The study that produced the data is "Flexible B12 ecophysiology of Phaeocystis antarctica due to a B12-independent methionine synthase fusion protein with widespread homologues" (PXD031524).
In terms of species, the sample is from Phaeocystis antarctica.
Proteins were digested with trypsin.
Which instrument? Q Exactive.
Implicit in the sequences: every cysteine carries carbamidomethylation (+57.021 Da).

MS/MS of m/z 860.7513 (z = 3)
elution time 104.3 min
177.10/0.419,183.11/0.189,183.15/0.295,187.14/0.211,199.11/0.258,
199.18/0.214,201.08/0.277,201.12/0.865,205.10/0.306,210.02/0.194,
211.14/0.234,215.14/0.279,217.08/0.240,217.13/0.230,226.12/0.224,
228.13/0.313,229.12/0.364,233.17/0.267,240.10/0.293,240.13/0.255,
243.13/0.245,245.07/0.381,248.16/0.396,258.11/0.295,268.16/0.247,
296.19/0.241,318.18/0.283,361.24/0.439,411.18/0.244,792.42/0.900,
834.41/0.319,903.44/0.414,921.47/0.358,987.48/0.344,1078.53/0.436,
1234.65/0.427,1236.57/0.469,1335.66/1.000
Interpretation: GFLAESANINDLVDEAEGM(ox)NILTK (prob. 90%)
Molecular formula: C110H178N28O41S; Calculated mass: 2579.2425 Da; Error: -4.0 ppm; Bonds covered: 7 of 23; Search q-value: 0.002; Protein: Nodulation protein E (PANT1444_LOCUS21207, A0A7S0I5H8); Location: 400-423; Protein's organism: Phaeocystis antarctica; Residues the ladder does not order: G1-F2, A4-V13, D14-A16, G18-I21, T23-K24
Identified fragments:
* 177.10 = a2
* 205.10 = b2
* 240.10 = int(AEG-H2O)
* 248.16 = y2
* 258.11 = int(AEG)
* 318.18 = b3
* 361.24 = y3
* 792.42 = y7
* 921.47 = y8
* 1236.57 = y11